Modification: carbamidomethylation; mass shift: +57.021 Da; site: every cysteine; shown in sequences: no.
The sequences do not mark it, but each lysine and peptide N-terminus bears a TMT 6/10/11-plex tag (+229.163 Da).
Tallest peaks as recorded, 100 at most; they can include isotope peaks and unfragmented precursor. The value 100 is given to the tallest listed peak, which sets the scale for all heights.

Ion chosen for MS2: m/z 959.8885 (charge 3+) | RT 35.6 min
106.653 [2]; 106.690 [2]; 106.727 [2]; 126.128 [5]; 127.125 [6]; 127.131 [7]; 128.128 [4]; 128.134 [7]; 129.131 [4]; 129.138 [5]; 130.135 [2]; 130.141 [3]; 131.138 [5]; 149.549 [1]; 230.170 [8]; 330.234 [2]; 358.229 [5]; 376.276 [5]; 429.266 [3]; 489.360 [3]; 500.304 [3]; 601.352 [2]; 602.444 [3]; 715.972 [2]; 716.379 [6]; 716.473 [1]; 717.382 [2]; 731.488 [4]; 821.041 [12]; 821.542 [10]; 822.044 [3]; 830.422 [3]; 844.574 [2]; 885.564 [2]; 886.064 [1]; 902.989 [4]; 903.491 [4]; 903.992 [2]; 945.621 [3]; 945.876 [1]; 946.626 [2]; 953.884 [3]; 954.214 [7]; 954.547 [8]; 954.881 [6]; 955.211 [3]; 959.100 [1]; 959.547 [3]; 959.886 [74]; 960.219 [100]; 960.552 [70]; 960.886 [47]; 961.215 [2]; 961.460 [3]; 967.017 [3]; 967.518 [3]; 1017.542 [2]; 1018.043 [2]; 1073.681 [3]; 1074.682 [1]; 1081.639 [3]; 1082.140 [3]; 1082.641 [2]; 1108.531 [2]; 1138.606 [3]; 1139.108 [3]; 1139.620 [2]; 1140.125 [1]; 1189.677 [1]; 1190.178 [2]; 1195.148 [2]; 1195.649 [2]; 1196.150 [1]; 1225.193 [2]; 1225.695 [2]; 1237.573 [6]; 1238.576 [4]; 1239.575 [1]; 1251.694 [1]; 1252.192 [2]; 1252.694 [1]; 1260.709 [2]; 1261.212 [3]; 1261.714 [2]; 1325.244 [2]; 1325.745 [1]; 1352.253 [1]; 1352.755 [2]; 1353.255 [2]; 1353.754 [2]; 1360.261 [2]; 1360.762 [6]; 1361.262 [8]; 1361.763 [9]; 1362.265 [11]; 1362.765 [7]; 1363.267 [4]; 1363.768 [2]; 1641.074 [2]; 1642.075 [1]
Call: QAATDNMFEPLKQTIELLK
How sure: 99%
Mods: only the fixed ones
Calculated mass: 2876.6290 Da
Precursor error: +5.1 ppm
Explained intensity: 87%
Bonds covered: 16 of 18
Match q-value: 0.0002
Protein: Dynein axonemal heavy chain 17 (DNAH17, Q9UFH2)
Position in protein: 1136-1154
Organism: Homo sapiens
Observed mass: 2876.644 Da
Order taken from the database: M7-F8, P10-L11
Interpreted peaks: 126.128 (reporter ion) | 127.125 (reporter ion) | 127.131 (reporter ion) | 128.128 (reporter ion) | 128.134 (reporter ion) | 129.131 (reporter ion) | 129.138 (reporter ion) | 130.135 (reporter ion) | 130.141 (reporter ion) | 131.138 (reporter ion) | 230.170 (cleaved tag) | 330.234 (a1) | 358.229 (b1) | 376.276 (y1) | 429.266 (b2) | 489.360 (y2) | 500.304 (b3) | 601.352 (b4) | 602.444 (y3) | 715.972 (y8++) | 716.379 (b5) | 716.473 (y8++ 13C) | 717.382 (b5 13C) | 731.488 (y4) | 821.041 (y10++) | 821.542 (y10++ 13C) | 822.044 (y10++ 13C2) | 830.422 (b6) | 844.574 (y5) | 885.564 (y11++) | 886.064 (y11++ 13C) | 902.989 (b12++) | 903.491 (b12++ 13C) | 903.992 (b12++ 13C2) | 945.621 (y6) | 946.626 (y6 13C) | 953.884 (precursor-H2O+++) | 954.214 (precursor-NH3+++) | 954.547 (precursor-NH3+++ 13C) | 954.881 (precursor-NH3+++ 13C2) | 955.211 (precursor-NH3+++ 13C3) | 959.886 (precursor+++) | 960.219 (precursor+++ 13C) | 960.552 (precursor+++ 13C2) | 960.886 (precursor+++ 13C3) | 967.017 (b13++) | 967.518 (b13++ 13C) | 1017.542 (b14++) | 1018.043 (b14++ 13C) | 1073.681 (y7) | 1074.682 (y7 13C) | 1081.639 (y14++) | 1082.140 (y14++ 13C) | 1082.641 (y14++ 13C2) | 1108.531 (b8) | 1138.606 (b16++) | 1139.108 (b16++ 13C) | 1189.677 (y16++) | 1190.178 (y16++ 13C) | 1195.148 (b17++) | 1195.649 (b17++ 13C) | 1196.150 (b17++ 13C2) | 1225.193 (y17++) | 1225.695 (y17++ 13C) | 1237.573 (b9) | 1238.576 (b9 13C) | 1239.575 (b9 13C2) | 1251.694 (b18++) | 1252.192 (b18++ 13C) | 1252.694 (b18++ 13C2) | 1260.709 (y18++) | 1261.212 (y18++ 13C) | 1261.714 (y18++ 13C2) | 1641.074 (y10) | 1642.075 (y10 13C)

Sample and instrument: Species of origin: Homo sapiens. Experimental condition: material: sperm from semen; clinical group: normal. The enzyme used for digestion was trypsin. The spectra come from Orbitrap Fusion, and fragmentation was by HCD.